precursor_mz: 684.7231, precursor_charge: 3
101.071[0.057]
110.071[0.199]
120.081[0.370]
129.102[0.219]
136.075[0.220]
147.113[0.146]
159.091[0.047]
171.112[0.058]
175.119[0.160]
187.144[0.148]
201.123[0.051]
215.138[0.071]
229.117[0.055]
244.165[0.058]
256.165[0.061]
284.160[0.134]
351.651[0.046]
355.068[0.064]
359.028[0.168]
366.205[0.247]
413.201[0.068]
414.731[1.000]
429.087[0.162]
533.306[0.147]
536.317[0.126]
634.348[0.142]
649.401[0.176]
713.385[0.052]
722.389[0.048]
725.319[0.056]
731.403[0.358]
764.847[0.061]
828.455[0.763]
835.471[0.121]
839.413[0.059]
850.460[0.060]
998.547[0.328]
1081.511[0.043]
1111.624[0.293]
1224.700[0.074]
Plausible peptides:
1. TLAIHLWYLLPPTASISR, secure, 99%
Molecular formula: C98H154N24O24 | Mass error: -4.5 ppm | Backbone bonds with an ion: 11 of 17 | Protein: Nuclear pore complex protein Nup98-Nup96 (Nup98, Q6PFD9) | Species: Mus musculus | Observed mass: 2051.147 Da | Residues whose order the peaks leave open: T1-L2, A3-H5, A14-S17
Fragment matches:
y1 175.119
y5 533.306
y6 634.348
y7 731.403
y7++ 366.205
y8 828.455
y8++ 414.731
b2 215.138
b5 536.317
b6 649.401
b7 835.471
b8 998.547
b9 1111.624
b10 1224.700
y7-H2O 713.385
a2 187.144
int SI 201.123
Imm-H 110.071
Imm-Y 136.075
Imm-W 159.091

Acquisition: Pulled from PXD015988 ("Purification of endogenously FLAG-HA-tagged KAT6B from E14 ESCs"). Source organism: Mus musculus. The sample: strain: E14 embryonic stem cells; material: nuclear extract; genotype: endogenous N-terminal FLAG-HA-tagged Kat6b; treatment: FLAG affinity purification, bait KAT6B; extract: anti-FLAG pull-down eluate, in-gel trypsin digest. The digest was prepared with trypsin. Mass spectrometer: Orbitrap Fusion Lumos. Fragmentation method: HCD.